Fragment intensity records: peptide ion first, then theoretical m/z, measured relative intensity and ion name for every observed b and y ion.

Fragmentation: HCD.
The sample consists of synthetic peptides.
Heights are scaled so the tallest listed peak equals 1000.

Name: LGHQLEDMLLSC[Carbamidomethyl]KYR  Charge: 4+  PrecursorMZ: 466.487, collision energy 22
593.291:1000 (y9^2)
583.952:852 (y14^3)
470.258:556 (y7^2)
413.716:370 (y6^2)
339.682:296 (b6^2)
535.778:296 (y8^2)
657.813:296 (y10^2)
397.196:222 (b7^2)
549.314:148 (b5)
713.340:148 (y5)
357.174:111 (y5^2)
793.384:111 (b7)
308.172:74 (b3)
436.230:74 (b4)
678.357:74 (b6)
714.355:74 (y11^2)
826.424:74 (y6)
924.424:74 (b8)
275.161:37 (b5^2)
357.521:37 (y8^3)
395.863:37 (y9^3)
519.258:37 (b9^2)
778.384:37 (y12^2)

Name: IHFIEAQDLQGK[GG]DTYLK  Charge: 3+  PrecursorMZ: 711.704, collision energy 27
938.494:1000 (y7)
251.150:970 (b2)
954.468:690 (b8)
398.219:490 (b3)
711.382:400 (b6)
941.981:390 (y15^2)
640.345:360 (b5)
1067.552:350 (b9)
1066.553:340 (y8)
477.738:260 (b8^2)
639.335:260 (y5)
147.113:250 (y1)
524.308:200 (y4)
260.197:170 (y2)
511.303:170 (b4)
590.322:160 (y9^2)
868.447:160 (y14^2)
881.473:160 (y6)
711.865:150 (y11^2)
839.441:140 (b7)
1294.664:130 (y10)
469.751:120 (y7^2)
423.260:110 (y3)
747.383:110 (y12^2)
811.905:110 (y13^2)
1179.637:110 (y9)
747.889:100 (b12^2)
598.309:80 (b10^2)
420.224:70 (b7^2)
533.780:70 (y8^2)
534.280:70 (b9^2)
937.458:70 (b15^2)
441.240:60 (y6^2)
647.836:60 (y10^2)
1195.611:60 (b10)
356.195:50 (b6^2)
1010.510:40 (y16^2)
1422.722:40 (y11)
1493.759:40 (y12)
805.402:30 (b13^2)
1494.770:30 (b12)
1622.802:30 (y13)
855.926:20 (b14^2)
994.000:20 (b16^2)
1252.632:20 (b11)
320.676:10 (b5^2)

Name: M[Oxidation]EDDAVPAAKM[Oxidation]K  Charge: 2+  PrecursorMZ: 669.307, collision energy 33
661.370:1000 (y6)
578.176:270 (b5)
277.085:180 (b2)
507.139:150 (b4)
294.148:130 (y2)
392.112:130 (b3)
1061.530:120 (y10)
677.245:110 (b6)
760.439:100 (y7)
831.476:80 (y8)
422.243:70 (y3)
493.280:70 (y4)
946.503:70 (y9)
147.113:30 (y1)
564.317:30 (y5)
331.189:20 (y6^2)
531.268:20 (y10^2)
1190.572:10 (y11)

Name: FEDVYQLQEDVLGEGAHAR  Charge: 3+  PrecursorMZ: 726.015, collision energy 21
843.416:1000 (y15^2)
950.463:976 (y17^2)
277.118:428 (b2)
761.884:357 (y14^2)
392.145:310 (b3)
697.855:262 (y13^2)
491.214:214 (b4)
641.313:190 (y12^2)
697.338:190 (y7)
892.950:167 (y16^2)
1014.985:95 (y18^2)
654.277:71 (b5)
782.336:71 (b6)
810.422:71 (y8)
349.172:48 (y7^2)
405.714:48 (y8^2)
511.274:48 (y5)
577.283:48 (y11^2)
895.420:48 (b7)
640.316:24 (y6)
1024.517:24 (y10)
1267.548:24 (b10)
1366.616:24 (b11)

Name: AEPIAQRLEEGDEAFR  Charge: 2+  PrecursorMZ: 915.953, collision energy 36
815.913:1000 (y14^2)
522.267:660 (y4)
1309.638:420 (b12)
175.119:370 (y1)
393.224:240 (y3)
1065.485:210 (y9)
694.315:200 (y6)
823.358:170 (y7)
952.401:130 (y8)
201.087:120 (b2)
298.140:110 (b3)
1137.590:100 (b10)
1008.547:90 (b9)
766.421:70 (b7)
1438.681:70 (b13)
710.844:50 (y12^2)
322.187:40 (y2)
411.224:20 (b4)
482.261:20 (b5)
611.297:20 (y10^2)
675.326:20 (y11^2)
1656.786:20 (b15)
637.294:10 (y5)
655.323:10 (b12^2)
1194.611:10 (b11)

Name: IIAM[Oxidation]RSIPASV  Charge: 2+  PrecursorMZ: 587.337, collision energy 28
801.465:1000 (b7)
373.208:840 (y4)
947.498:480 (y9)
205.118:370 (y2)
227.175:260 (b2)
969.555:230 (b9)
485.281:100 (b9^2)
528.797:80 (b10^2)
449.763:70 (b8^2)
688.381:70 (b6)
118.086:60 (y1)
1056.587:60 (b10)
401.236:50 (b7^2)
474.253:40 (y9^2)
1060.582:40 (y10)
876.461:30 (y8)
276.155:20 (y3)
298.213:20 (b3)
344.694:20 (b6^2)
530.795:20 (y10^2)
729.425:20 (y7)
486.292:10 (y5)
601.349:10 (b5)

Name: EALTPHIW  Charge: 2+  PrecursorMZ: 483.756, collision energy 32
552.293:1000 (y4)
455.240:550 (y3)
201.087:270 (b2)
653.341:220 (y5)
205.097:170 (y1)
318.181:160 (y2)
766.425:90 (y6)
327.174:40 (y5^2)
276.650:30 (y4^2)
837.462:30 (y7)
314.171:20 (b3)
415.219:20 (b4)
649.330:10 (b6)

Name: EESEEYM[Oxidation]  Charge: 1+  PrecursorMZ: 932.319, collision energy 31
329.117:1000 (y2)
166.053:680 (y1)
346.124:510 (b3)
259.092:230 (b2)
475.167:110 (b4)
604.210:90 (b5)
458.159:70 (y3)
674.234:50 (y5)

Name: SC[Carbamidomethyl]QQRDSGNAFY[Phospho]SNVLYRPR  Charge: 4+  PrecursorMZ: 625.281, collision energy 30
624.300:1000 (y9^2)
697.834:990 (y10^2)
751.018:860 (y18^3)
733.353:570 (y11^2)
248.070:470 (b2)
465.559:450 (y10^3)
502.785:420 (y8^2)
489.238:280 (y11^3)
708.332:270 (y17^3)
665.646:230 (y16^3)
704.420:190 (y5)
552.728:170 (b10^2)
919.369:170 (b8)
272.172:160 (y2)
818.885:160 (y13^2)
1033.412:160 (b9)
352.714:150 (y5^2)
517.209:130 (b9^2)
804.362:120 (y19^3)
775.315:110 (b6)
790.375:110 (y12^2)
175.119:80 (y1)
591.336:80 (y4)
459.269:70 (y7^2)
296.172:60 (y4^2)
402.248:60 (y6^2)
428.273:60 (y3)
1104.449:60 (b10)
214.640:50 (y3^2)
388.161:50 (b6^2)

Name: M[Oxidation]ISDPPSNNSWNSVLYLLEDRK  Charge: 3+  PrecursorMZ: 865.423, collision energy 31
1066.542:1000 (y18^2)
261.127:140 (b2)
1018.016:130 (y17^2)
936.515:100 (y7)
463.186:90 (b4)
1049.599:90 (y8)
147.113:80 (y1)
660.367:70 (y5)
348.159:60 (b3)
773.452:60 (y6)
303.214:50 (y2)
1349.742:50 (y11)
418.241:40 (y3)
547.283:40 (y4)
1167.572:40 (y20^2)
1235.699:40 (y10)
969.489:30 (y16^2)
525.303:20 (y8^2)
811.930:20 (y13^2)
925.973:20 (y15^2)
1124.056:20 (y19^2)
1535.822:20 (y12)
1622.854:20 (y13)

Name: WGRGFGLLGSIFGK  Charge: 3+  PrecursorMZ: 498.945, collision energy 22
608.340:1000 (y6)
774.405:550 (b7)
721.424:270 (y7)
361.216:240 (y7^2)
444.248:210 (b8^2)
387.706:160 (b7^2)
551.319:110 (y5)
654.875:100 (y13^2)
351.203:80 (y3)
661.320:60 (b6)
464.287:40 (y4)
472.759:40 (b9^2)
204.134:30 (y2)
304.674:30 (y6^2)
887.489:30 (b8)
604.299:20 (b5)
302.653:10 (b5^2)
417.758:10 (y8^2)
516.275:10 (b10^2)

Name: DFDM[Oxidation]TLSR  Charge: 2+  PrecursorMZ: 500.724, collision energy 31
738.345:1000 (y6)
476.283:490 (y4)
623.318:330 (y5)
262.151:300 (y2)
375.235:260 (y3)
263.103:200 (b2)
378.130:180 (b3)
175.119:140 (y1)

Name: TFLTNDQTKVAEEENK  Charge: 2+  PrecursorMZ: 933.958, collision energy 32
249.123:1000 (b2)
261.156:440 (y2)
719.321:410 (y6)
753.358:250 (y13^2)
818.389:230 (y7)
809.900:220 (y14^2)
362.207:210 (b3)
1505.708:200 (y13)
519.241:190 (y4)
946.484:160 (y8)
648.284:150 (y5)
1047.532:150 (y9)
1404.660:150 (y12)
390.198:140 (y3)
147.113:120 (y1)
1175.590:110 (y10)
1290.617:110 (y11)
463.255:100 (b4)
1148.595:100 (b10)
702.834:70 (y12^2)
1618.792:60 (y14)
883.434:50 (y15^2)
1219.632:50 (b11)
645.812:40 (y11^2)
692.325:40 (b6)
820.384:30 (b7)
921.431:30 (b8)
1049.526:30 (b9)
1348.674:30 (b12)
588.299:20 (y10^2)
1477.717:20 (b13)
1606.760:20 (b14)
577.298:10 (b5)
739.362:10 (b13^2)